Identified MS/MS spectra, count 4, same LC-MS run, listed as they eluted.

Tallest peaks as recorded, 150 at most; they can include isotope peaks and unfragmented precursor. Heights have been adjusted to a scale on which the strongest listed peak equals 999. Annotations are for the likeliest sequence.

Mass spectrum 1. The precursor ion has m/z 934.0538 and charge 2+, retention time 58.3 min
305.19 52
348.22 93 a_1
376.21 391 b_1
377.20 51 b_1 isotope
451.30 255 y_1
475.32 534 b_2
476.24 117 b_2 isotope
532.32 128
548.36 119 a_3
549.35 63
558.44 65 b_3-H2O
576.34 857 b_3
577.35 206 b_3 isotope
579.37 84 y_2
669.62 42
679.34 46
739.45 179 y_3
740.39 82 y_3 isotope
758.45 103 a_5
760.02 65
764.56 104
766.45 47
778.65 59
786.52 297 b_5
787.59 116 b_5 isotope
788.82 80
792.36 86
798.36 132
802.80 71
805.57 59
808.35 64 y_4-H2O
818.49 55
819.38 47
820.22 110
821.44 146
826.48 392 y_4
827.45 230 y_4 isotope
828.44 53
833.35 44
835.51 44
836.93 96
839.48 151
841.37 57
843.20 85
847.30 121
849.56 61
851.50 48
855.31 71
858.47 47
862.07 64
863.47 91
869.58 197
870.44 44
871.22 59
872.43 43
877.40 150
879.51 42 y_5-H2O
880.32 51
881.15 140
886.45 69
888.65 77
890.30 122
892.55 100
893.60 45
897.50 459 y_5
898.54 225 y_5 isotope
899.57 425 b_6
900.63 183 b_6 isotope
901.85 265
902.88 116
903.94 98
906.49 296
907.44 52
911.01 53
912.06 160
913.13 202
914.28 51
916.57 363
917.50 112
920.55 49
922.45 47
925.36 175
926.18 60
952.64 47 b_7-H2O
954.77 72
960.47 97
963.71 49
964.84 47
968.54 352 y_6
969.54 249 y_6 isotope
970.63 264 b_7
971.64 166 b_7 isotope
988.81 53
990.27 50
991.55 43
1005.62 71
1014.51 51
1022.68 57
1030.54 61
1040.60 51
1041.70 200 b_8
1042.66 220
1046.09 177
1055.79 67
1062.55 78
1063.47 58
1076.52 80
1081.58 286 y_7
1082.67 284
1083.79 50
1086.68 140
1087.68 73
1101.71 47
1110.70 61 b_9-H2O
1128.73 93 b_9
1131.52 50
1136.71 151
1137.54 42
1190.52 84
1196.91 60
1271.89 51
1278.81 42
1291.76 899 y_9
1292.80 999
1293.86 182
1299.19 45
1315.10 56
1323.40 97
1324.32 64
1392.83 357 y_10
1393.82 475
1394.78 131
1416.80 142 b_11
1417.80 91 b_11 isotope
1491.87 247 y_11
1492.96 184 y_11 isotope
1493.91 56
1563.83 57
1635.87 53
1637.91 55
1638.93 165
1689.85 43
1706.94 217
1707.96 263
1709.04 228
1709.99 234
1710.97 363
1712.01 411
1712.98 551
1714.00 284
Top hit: (+304.21)-AVTPILAASC(+57.02)QK(+304.21)
Estimated probability: 0.99
PTMs: a TMTpro tag on the N-terminus, carbamidomethylation on C10 and a TMTpro tag on K12; Error: +2.0 ppm; Intensity explained: 41%; Organism: Homo sapiens; Precursor neutral mass: 1866.093 Da; Termini: one end was not made by the enzyme

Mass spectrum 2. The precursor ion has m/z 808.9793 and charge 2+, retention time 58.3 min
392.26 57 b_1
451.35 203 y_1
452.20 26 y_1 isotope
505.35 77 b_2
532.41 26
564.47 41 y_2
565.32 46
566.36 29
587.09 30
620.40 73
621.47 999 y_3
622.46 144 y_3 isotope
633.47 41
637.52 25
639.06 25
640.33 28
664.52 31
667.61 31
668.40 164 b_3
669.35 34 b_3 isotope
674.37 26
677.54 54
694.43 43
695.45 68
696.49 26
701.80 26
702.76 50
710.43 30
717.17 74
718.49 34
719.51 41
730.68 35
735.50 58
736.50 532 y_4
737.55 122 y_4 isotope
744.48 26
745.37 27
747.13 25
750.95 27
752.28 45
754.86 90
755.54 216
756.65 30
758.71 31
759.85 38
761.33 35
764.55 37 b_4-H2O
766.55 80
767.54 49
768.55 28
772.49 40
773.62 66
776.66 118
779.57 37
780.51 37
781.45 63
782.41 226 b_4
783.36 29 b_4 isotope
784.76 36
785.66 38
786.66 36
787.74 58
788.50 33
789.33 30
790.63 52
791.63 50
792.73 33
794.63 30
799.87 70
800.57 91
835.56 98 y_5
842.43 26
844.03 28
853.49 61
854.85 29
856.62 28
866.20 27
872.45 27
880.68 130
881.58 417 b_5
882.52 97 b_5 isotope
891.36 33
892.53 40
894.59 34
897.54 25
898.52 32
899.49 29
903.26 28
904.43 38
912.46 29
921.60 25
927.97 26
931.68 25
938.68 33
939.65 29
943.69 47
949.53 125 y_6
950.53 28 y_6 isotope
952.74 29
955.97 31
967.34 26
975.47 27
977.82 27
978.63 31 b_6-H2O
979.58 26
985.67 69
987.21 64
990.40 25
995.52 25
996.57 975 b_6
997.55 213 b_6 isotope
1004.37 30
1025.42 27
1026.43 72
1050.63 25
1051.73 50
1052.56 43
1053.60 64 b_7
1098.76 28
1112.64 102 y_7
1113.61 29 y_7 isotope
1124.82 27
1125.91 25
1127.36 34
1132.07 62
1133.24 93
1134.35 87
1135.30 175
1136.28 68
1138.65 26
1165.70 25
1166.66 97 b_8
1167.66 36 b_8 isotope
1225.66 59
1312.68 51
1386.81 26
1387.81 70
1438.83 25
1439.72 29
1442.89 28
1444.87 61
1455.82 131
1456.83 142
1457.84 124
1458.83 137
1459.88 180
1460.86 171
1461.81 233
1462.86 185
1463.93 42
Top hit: (+304.21)-SLYNVN(+0.98)GLK(+304.21)
Estimated probability: 0.99
PTMs: a TMTpro tag on the N-terminus, deamidation on N6 and a TMTpro tag on K9; Error: +0.6 ppm; Intensity explained: 44%; Organism: Homo sapiens; Precursor neutral mass: 1615.944 Da

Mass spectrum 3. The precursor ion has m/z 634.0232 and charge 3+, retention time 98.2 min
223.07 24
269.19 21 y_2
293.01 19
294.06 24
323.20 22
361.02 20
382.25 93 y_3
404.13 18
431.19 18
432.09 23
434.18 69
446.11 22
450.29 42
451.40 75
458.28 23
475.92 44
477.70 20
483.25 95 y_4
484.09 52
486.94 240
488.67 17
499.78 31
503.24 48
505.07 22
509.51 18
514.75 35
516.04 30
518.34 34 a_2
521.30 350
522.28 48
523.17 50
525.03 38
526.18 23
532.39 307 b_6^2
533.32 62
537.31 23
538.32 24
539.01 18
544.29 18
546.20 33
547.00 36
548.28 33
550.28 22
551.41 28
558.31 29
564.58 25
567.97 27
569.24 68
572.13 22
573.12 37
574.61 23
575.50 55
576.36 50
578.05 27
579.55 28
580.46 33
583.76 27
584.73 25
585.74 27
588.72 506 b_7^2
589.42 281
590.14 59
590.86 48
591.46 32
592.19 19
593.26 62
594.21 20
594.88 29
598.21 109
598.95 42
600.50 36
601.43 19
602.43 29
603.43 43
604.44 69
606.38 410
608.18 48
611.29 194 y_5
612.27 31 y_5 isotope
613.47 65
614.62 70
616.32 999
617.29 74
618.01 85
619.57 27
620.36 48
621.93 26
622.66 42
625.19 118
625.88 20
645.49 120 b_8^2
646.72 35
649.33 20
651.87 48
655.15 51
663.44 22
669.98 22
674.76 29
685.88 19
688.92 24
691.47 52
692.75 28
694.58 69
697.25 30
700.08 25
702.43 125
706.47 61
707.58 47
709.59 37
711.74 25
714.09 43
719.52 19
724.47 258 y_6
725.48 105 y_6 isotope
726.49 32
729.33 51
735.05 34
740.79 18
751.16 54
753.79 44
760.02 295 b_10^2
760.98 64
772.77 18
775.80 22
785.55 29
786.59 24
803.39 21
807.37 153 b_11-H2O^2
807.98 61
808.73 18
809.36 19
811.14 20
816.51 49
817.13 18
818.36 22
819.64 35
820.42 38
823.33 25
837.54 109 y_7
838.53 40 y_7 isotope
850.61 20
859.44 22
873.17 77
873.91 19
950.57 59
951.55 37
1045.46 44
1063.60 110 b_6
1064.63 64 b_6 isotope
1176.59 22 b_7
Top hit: (+304.21)-QLEDC(+57.02)LILQTLLH
Estimated probability: 0.90
PTMs: a TMTpro tag on the N-terminus and carbamidomethylation on C5; Error: +0.9 ppm; Intensity explained: 27%; Organism: Homo sapiens; Precursor neutral mass: 1899.048 Da; Termini: one end was not made by the enzyme

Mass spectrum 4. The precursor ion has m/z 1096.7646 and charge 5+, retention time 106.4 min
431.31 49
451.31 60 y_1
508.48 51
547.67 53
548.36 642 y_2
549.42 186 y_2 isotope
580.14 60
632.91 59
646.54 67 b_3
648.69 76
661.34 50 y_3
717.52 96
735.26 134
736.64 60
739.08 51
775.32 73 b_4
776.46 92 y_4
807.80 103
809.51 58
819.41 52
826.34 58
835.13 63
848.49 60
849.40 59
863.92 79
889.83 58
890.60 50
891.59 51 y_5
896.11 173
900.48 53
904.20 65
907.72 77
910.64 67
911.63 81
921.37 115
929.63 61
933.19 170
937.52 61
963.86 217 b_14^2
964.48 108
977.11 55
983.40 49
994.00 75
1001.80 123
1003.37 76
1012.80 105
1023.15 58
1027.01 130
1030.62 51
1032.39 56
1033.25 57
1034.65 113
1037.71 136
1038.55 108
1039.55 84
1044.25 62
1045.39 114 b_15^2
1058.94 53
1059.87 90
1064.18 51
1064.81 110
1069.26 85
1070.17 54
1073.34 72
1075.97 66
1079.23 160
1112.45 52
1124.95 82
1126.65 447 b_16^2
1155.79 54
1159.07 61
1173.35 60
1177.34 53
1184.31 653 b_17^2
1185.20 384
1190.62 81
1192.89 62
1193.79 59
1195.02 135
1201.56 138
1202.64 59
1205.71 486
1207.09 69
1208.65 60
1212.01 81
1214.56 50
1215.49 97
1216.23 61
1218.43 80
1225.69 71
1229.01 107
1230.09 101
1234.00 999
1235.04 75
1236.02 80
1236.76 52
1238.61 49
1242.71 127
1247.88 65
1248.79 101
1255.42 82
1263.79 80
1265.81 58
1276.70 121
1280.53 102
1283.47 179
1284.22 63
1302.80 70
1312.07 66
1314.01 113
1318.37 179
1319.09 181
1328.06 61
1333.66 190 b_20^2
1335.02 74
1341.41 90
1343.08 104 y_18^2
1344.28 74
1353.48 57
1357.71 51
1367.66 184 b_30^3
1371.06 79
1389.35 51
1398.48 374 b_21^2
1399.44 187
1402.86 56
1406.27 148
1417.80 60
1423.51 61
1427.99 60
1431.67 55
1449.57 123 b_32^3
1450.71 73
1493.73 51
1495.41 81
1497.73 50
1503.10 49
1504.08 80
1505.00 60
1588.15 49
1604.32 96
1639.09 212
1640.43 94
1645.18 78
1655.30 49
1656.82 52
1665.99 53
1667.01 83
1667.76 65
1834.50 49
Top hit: (+304.21)-IEVEQALAHPYLEQYYDPSDEPIAEAPFK(+304.21)FDMELDDLPK(+304.21) with an M+1 precursor
Estimated probability: 0.98
PTMs: a TMTpro tag on the N-terminus, a TMTpro tag on K29 and a TMTpro tag on K39; Intensity explained: 23%; Organism: Homo sapiens; Precursor neutral mass: 5478.787 Da (M+1 peak)

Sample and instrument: The sample is from Homo sapiens. Experimental condition: material: retina (macular punch inferior to fovea); mixed in multiplex: post-mortem interval 12 h and 18 h, 7 donors; fraction: high pH fraction 28% acetonitrile. Cleavage enzyme: trypsin. The peptide ions were fragmented by CID; the mass spectrometer was Orbitrap Eclipse. MS2 resolution: low (0.5 m/z tolerance).